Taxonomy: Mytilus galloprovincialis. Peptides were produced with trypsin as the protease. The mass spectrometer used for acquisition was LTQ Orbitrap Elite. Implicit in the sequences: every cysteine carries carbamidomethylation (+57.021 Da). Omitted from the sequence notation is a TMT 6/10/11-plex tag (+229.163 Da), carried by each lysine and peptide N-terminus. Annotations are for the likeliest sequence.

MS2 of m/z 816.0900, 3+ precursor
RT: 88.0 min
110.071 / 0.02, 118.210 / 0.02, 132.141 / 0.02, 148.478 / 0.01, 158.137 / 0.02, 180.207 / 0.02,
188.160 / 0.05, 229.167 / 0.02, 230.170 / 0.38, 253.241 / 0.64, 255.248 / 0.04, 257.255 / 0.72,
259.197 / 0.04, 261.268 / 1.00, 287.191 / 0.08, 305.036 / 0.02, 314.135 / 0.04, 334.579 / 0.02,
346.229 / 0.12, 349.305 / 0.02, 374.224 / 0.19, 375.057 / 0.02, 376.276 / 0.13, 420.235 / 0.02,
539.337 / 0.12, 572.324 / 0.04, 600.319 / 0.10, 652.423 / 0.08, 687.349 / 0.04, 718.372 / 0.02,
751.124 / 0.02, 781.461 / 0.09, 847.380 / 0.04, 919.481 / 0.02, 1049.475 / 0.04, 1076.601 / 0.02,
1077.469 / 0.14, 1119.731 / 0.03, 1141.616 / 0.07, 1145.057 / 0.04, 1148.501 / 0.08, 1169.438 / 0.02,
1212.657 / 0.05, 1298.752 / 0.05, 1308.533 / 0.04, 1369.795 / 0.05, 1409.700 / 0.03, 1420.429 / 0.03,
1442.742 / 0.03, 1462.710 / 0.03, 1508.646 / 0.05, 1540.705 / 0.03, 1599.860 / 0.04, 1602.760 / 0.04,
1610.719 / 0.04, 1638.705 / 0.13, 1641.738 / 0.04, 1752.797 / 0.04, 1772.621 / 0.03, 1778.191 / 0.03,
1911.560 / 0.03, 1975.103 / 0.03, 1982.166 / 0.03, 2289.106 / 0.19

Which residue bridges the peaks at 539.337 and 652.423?
The gap comes to 113.086. The residue that fits is leucine or isoleucine (L/I), residue mass 113.084.

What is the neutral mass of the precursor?
By the relation M = (m/z − 1.00728) × 3, M is 2445.248 Da.

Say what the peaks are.
- cleaved tag, 230.170
- a1, 259.197
- b1, 287.191
- int. SPE, 314.135
- a2, 346.229
- b2, 374.224
- y1, 376.276
- y2, 539.337
- a4, 572.324
- b4, 600.319
- y3, 652.423
- b5, 687.349
- int. EACK, 718.372
- y4, 781.461
- b6, 847.380
- a8, 1049.475
- b8, 1077.469
- b9, 1148.501
- y6, 1298.752
- b10, 1308.533
- y7, 1369.795
- y9, 1599.860

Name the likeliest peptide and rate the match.
1. GSPESCTEACKEIYK 0.99

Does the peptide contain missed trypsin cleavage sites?
The number of missed sites is 1: after K11.